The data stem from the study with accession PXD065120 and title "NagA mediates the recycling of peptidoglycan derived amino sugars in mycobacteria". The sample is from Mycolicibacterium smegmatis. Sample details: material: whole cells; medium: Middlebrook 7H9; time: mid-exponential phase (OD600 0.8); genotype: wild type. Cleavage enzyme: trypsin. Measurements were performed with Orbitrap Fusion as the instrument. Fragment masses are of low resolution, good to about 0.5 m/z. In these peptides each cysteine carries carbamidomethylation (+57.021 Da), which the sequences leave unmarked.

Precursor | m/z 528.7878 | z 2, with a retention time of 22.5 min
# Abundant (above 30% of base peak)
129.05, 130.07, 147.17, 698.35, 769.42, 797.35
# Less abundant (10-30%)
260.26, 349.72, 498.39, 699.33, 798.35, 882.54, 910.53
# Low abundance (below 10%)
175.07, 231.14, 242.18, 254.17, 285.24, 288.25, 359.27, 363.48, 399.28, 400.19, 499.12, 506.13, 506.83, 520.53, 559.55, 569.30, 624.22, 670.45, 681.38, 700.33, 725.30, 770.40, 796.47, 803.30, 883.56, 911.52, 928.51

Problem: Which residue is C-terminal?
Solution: Lysine [K].

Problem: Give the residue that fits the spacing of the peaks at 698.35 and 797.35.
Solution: The match is valine (V): gap 99.00, residue mass 99.07.

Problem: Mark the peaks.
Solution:
147.17: y1 +K
260.26: y2 +L
359.27: y3 +V
254.17: b2 +PR
498.39: b4 +ED
569.30: b5 +A
698.35: b6 +E
349.72: b6++
797.35: b7 +V
910.53: b8 +L
129.05: y1-H2O
242.18: y2-H2O
681.38: b6-NH3
670.45: a6
769.42: a7
882.54: a8
699.33: b6 iso1
798.35: b7 iso1
911.52: b8 iso1

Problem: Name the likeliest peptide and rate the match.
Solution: PREDAEVLK - 0.99

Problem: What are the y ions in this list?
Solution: y1, y2 and y3.

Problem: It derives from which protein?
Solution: Endonuclease IV (MSMEG_1383, A0QS81), residues 39 to 47.